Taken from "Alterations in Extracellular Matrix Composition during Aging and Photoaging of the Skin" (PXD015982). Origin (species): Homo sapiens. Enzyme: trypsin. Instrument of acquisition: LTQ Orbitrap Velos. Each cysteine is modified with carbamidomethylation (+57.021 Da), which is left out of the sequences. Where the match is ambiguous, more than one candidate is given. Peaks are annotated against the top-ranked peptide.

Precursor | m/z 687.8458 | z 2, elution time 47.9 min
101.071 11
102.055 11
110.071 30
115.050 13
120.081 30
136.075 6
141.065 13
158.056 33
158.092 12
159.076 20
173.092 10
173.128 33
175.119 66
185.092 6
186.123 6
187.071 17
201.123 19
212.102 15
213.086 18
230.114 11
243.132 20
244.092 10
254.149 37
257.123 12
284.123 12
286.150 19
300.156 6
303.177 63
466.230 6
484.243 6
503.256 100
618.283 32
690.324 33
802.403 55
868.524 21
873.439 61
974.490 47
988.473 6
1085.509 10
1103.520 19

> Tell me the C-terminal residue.
R (arginine).

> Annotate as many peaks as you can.
101.071: Imm-Q | 102.055: Imm-E | 141.065: b2-H2O | 158.092: y1-NH3 | 159.076: b2 | 173.092: internal TA | 173.128: internal SL-CO | 175.119: y1 | 187.071: internal AD | 201.123: internal SL | 243.132: internal LE | 254.149: b3-H2O | 286.150: y2-NH3 | 300.156: internal IAD | 303.177: y2 | 484.243: b5-H2O | 503.256: y4 | 618.283: y5 | 802.403: y7 | 873.439: y8 | 974.490: y9 | 1085.509: y10-H2O | 1103.520: y10

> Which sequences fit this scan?
#1 ASLETAIADAEQR: near certain

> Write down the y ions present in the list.
y1, y2, y4, y5, y7, y8, y9 and y10.

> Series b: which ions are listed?
b2.